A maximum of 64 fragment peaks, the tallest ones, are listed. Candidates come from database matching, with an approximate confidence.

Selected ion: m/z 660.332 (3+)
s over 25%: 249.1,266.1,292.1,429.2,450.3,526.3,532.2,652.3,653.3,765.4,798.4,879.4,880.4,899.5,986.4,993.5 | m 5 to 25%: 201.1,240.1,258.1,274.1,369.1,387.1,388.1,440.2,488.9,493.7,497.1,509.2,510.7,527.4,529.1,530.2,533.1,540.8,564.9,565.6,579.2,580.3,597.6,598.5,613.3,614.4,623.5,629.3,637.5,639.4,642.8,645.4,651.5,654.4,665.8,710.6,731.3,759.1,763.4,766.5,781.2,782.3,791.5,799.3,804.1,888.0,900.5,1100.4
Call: VR[Label:13C(6)15N(4)]PSSDLNNSTGQSPHHK[Label:13C(6)15N(2)] - high, 99%
Intensity explained: 57%
Bonds covered: 10 of 17
Protein match: MAP/microtubule affinity-regulating kinase 3 (MARK3, P27448)
Marked peaks:
b6	652.3
b8	879.4
y7	798.4
b7 or y14(2+)	765.4
y8	899.5
b2	266.1
y4	526.3
b8 iso1	880.4
b6 iso1	653.3
y3	429.2
b4 or y8(2+)	450.3
y2	292.1
b2-NH3	249.1
y9	986.4
b9	993.5
b10(2+)	540.8
y8 iso1	900.5
y5	613.3
y4-NH3 or a5	509.2
y2-H2O	274.1
y7 iso1	799.3
b8(2+)	440.2
b9(2+)	497.1
y9(2+)	493.7
y10	1100.4
y4 iso1	527.4

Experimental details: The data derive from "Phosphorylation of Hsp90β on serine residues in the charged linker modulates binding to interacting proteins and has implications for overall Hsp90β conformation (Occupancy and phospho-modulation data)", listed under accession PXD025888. The sample originates from Homo sapiens. The instrument in this experiment was Orbitrap Fusion. Fragment m/z values are accurate only to about 0.5.